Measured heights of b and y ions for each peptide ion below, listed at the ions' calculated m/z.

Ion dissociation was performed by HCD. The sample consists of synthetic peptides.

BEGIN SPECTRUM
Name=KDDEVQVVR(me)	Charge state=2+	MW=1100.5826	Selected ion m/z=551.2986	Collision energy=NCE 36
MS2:
189.135,29 (y1)
244.129,11 (b2)
288.203,7 (y2)
359.156,8 (b3)
387.271,11 (y3)
488.199,3 (b4)
515.330,35 (y4)
614.398,32 (y5)
715.326,2 (b6)
743.441,29 (y6)
814.394,2 (b7)
858.468,57 (y7)
913.463,2 (b8)
973.495,100 (y8)
END SPECTRUM

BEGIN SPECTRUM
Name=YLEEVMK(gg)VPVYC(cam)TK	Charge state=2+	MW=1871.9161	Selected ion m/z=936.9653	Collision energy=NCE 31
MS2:
147.113,3 (y1)
248.160,6 (y2)
277.155,19 (b2)
406.197,12 (b3)
408.191,11 (y3)
535.240,18 (b4)
571.254,22 (y4)
620.315,3 (y9++)
634.308,10 (b5)
669.849,3 (y10++)
670.323,4 (y5)
765.349,6 (b6)
767.376,100 (y6)
866.444,32 (y7)
1007.487,7 (b7)
1106.555,7 (b8)
1108.582,21 (y8)
1239.622,29 (y9)
1338.691,10 (y10)
1467.733,7 (y11)
END SPECTRUM

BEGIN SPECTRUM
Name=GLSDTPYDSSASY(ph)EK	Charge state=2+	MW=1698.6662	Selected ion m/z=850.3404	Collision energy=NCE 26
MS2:
147.113,1 (y1)
171.113,8 (b2)
258.145,6 (b3)
373.172,6 (b4)
474.219,36 (b5)
519.185,2 (y3)
606.217,6 (y4)
613.734,29 (y10++)
664.258,15 (y11++)
677.254,6 (y5)
764.286,7 (y6)
765.288,9 (y13++)
849.362,2 (b8)
851.318,14 (y7)
966.345,13 (y8)
1129.409,8 (y9)
1226.461,100 (y10)
1327.509,8 (y11)
1424.525,2 (b13)
1442.536,4 (y12)
1529.568,5 (y13)
END SPECTRUM

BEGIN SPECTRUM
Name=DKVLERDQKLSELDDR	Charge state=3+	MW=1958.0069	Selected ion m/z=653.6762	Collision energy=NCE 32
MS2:
175.119,36 (y1)
244.129,33 (b2)
290.146,85 (y2)
343.198,26 (b3)
405.173,5 (y3)
428.730,2 (b7++)
456.282,4 (b4)
488.259,4 (y8++)
518.257,13 (y4)
552.288,5 (y9++)
556.807,15 (b9++)
585.324,1 (b5)
613.349,27 (b10++)
647.299,10 (y5)
656.865,4 (b11++)
687.852,12 (y11++)
721.386,3 (b12++)
734.332,63 (y6)
741.425,5 (b6)
752.374,21 (y12++)
777.928,3 (b13++)
808.916,90 (y13++)
835.441,12 (b14++)
847.416,36 (y7)
856.452,20 (b7)
858.450,100 (y14++)
892.955,3 (b15++)
975.511,4 (y8)
984.511,5 (b8)
1103.569,3 (y9)
1112.606,3 (b9)
1218.596,2 (y10)
END SPECTRUM

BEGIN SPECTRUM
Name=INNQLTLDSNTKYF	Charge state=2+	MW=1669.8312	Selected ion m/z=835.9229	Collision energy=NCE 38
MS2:
166.086,14 (y1)
228.134,100 (b2)
329.150,37 (y2)
342.177,49 (b3)
457.245,45 (y3)
470.236,40 (b4)
558.292,17 (y4)
583.320,7 (b5)
672.335,9 (y5)
684.367,3 (b6)
759.367,16 (y6)
874.394,14 (y7)
987.478,10 (y8)
1088.526,21 (y9)
1201.610,11 (y10)
END SPECTRUM

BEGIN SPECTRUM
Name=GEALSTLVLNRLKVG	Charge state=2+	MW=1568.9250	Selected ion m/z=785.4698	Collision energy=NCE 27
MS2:
187.071,27 (b2)
258.108,91 (b3)
303.203,18 (y3)
371.193,27 (b4)
458.225,18 (b5)
559.272,18 (b6)
572.388,9 (y5)
577.830,18 (b11++)
600.377,18 (y11++)
656.919,27 (y12++)
672.356,18 (b7)
686.431,36 (y6)
692.438,18 (y13++)
698.420,18 (b13++)
747.954,100 (b14++)
771.425,9 (b8)
799.515,64 (y7)
898.583,73 (y8)
1011.667,36 (y9)
1112.715,36 (y10)
1154.653,18 (b11)
1199.747,73 (y11)
1267.737,36 (b12)
END SPECTRUM

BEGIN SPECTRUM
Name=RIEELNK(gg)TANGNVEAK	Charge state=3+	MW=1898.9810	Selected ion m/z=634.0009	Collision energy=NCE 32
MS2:
147.113,20 (y1)
218.150,35 (y2)
347.193,19 (y3)
399.235,18 (b3)
446.261,10 (y4)
499.275,30 (b7++)
528.278,56 (b4)
549.799,9 (b8++)
560.304,7 (y5)
573.299,11 (y10++)
617.325,44 (y6)
641.362,52 (b5)
727.871,3 (b12++)
731.368,66 (y7)
755.405,96 (b6)
777.405,4 (b13++)
802.405,100 (y8)
903.453,77 (y9)
997.543,5 (b7)
1169.627,4 (b9)
END SPECTRUM

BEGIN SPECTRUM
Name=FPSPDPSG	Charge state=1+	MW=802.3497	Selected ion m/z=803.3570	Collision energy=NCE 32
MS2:
163.071,2 (y2)
245.128,20 (b2)
260.124,100 (y3)
332.160,22 (b3)
375.151,9 (y4)
429.213,3 (b4)
472.204,50 (y5)
544.240,56 (b5)
559.236,14 (y6)
656.289,15 (y7)
728.325,2 (b7)
END SPECTRUM

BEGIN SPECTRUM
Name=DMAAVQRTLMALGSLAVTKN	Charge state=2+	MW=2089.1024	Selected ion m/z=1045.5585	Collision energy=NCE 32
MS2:
133.061,12 (y1)
247.075,8 (b2)
261.156,81 (y2)
318.112,27 (b3)
362.203,100 (y3)
389.149,31 (b4)
461.272,23 (y4)
488.217,15 (b5)
532.309,27 (y5)
559.278,27 (b10++)
594.797,92 (b11++)
651.339,62 (b12++)
679.850,46 (b13++)
723.366,27 (b14++)
789.446,19 (y8)
815.426,15 (b16++)
986.509,38 (b9)
988.045,27 (y19++)
1117.549,38 (b10)
1188.586,46 (b11)
1301.670,38 (b12)
1445.724,19 (b14)
1558.808,12 (b15)
END SPECTRUM

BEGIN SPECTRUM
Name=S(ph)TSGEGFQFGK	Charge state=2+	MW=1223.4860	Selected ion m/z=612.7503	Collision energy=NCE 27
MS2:
147.113,30 (y1)
204.134,51 (y2)
269.053,18 (b2)
351.203,59 (y3)
478.727,6 (y9++)
479.261,18 (y4)
626.330,15 (y5)
683.351,96 (y6)
812.394,33 (y7)
869.415,100 (y8)
956.447,47 (y9)
END SPECTRUM

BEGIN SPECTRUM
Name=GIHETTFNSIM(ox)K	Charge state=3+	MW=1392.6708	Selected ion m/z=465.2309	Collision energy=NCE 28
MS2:
147.113,19 (y1)
171.113,3 (b2)
247.636,5 (y4++)
269.635,3 (b5++)
294.148,56 (y2)
304.657,9 (y5++)
308.172,16 (b3)
320.158,10 (b6++)
378.191,12 (y6++)
393.693,3 (b7++)
407.232,32 (y3)
428.715,1 (y7++)
437.214,21 (b4)
450.714,5 (b8++)
494.264,76 (y4)
538.262,24 (b5)
608.307,100 (y5)
639.310,57 (b6)
755.376,16 (y6)
786.378,11 (b7)
900.421,3 (b8)
987.453,2 (b9)
END SPECTRUM

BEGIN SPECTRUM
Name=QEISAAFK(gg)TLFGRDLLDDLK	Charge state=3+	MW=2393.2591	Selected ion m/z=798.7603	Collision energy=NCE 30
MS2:
147.113,16 (y1)
258.108,31 (b2)
260.197,38 (y2)
371.193,11 (b3)
375.224,9 (y3)
458.225,3 (b4)
490.251,6 (y4)
522.788,3 (y9++)
596.322,7 (y10++)
703.388,14 (y12++)
716.419,4 (y6)
824.457,22 (y13++)
831.446,5 (y7)
897.991,45 (y14++)
933.510,58 (y15++)
969.028,37 (y16++)
1012.544,100 (y17++)
1044.568,5 (y9)
1068.042,6 (b18++)
1069.086,55 (y18++)
1133.608,8 (y19++)
END SPECTRUM